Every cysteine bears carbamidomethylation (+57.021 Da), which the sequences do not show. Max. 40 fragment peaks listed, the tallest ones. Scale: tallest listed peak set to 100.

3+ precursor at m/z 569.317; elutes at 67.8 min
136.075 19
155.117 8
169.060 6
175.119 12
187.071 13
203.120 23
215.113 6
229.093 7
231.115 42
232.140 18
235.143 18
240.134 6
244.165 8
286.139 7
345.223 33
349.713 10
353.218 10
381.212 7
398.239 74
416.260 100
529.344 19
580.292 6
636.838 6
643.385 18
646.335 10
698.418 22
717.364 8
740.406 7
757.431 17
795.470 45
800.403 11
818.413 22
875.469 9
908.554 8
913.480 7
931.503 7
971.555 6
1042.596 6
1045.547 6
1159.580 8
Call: EGVIQHATINNLAIGR
Confidence in the match: very strong, 99%
Mods: none
Explained intensity: 64%
Backbone bonds with an ion: 11 of 15
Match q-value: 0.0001
Neutral mass: 1704.929 Da
Residues whose order the peaks leave open: E1-G2, I4-H6, T8-I9
Assignments: 416.260 y4, 398.239 internal-GVIQ, 345.223 y3, 818.413 b8-18, 529.344 y5, 643.385 y6, 232.140 y2, 757.431 y7, 187.071 b2, 175.119 y1, 646.335 b6-18, 1159.580 b11-18, 717.364 b7-18, 381.212 b4-18, 740.406 y7-17, 286.139 b3, 931.503 b9-18, 229.093 internal-NN, 971.555 y9, 169.060 b2-18, 1045.547 b10-18, 636.838 b12-18^2+, 580.292 b11-18^2+, 215.113 y2-17, 1042.596 y10

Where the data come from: Biological source: Marchantia polymorpha. Recorded for this sample: run type: fraction series; material: thallus with rhizoids; pooled conditions: Tak-1, Tak-2, Mpfer-1, Mpmri-1; extract: strong cation exchange fractionation; fraction: SCX fraction 7. Proteins were cut into peptides with trypsin. The instrument in this experiment was Q Exactive Plus; ions were fragmented by HCD.